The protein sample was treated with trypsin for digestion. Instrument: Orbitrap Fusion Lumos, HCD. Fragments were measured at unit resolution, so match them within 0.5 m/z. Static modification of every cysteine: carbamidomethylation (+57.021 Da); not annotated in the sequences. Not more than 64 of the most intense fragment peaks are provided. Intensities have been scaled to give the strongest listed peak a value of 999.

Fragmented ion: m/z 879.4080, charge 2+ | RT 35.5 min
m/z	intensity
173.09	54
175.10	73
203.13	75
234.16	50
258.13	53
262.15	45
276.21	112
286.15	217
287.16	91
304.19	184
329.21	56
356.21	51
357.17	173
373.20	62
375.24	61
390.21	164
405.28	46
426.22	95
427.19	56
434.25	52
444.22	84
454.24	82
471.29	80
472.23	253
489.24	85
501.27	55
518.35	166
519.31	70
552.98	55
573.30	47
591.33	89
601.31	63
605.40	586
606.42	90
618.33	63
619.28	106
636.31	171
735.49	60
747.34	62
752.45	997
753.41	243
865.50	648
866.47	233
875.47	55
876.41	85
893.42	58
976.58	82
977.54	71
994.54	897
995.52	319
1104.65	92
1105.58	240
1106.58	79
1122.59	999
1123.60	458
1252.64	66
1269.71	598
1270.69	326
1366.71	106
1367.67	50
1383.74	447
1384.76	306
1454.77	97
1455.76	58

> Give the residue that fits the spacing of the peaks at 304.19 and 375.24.
The observed gap, 71.05, agrees with the residue mass of alanine (A), 71.04.

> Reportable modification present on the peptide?
No modifications to list.

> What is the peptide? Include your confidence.
SDTANFQEIFSQNTR (prob. 0.99)

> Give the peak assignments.
203.13 b2
258.13 y2-H2O
276.21 y2 or a3
286.15 b3-H2O
304.19 b3
357.17 b4-H2O
373.20 y3-NH3
375.24 b4
390.21 y3
471.29 b5-H2O
472.23 b5-NH3
489.24 b5
501.27 y4-NH3
518.35 y4
519.31 y4 M+1
552.98 y9-H2O++
605.40 y5
606.42 y5 M+1
618.33 b6-H2O
619.28 b6-NH3
636.31 b6
735.49 y6-NH3
747.34 b7-NH3
752.45 y6
753.41 y6 M+1
865.50 y7
866.47 y7 M+1
875.47 b8-H2O
876.41 b8-NH3
893.42 b8
976.58 y8-H2O
994.54 y8
995.52 y8 M+1
1104.65 y9-H2O
1105.58 y9-NH3
1106.58 y9-NH3 M+1
1122.59 y9
1123.60 y9 M+1
1252.64 y10-NH3
1269.71 y10
1270.69 y10 M+1
1366.71 y11-NH3
1367.67 y11-NH3 M+1
1383.74 y11
1384.76 y11 M+1
1454.77 y12
1455.76 y12 M+1

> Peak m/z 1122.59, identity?
The ion observed at m/z 1122.59 is y9. It represents the last 9 residues (QEIFSQNTR), charge 1+.

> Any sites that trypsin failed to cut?
Missed cleavages: none.

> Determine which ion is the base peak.
m/z 1122.59 is due to y9, that is, the last 9 residues (QEIFSQNTR), charge 1+.

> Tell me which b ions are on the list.
b2, b3, b4, b5, b6 and b8.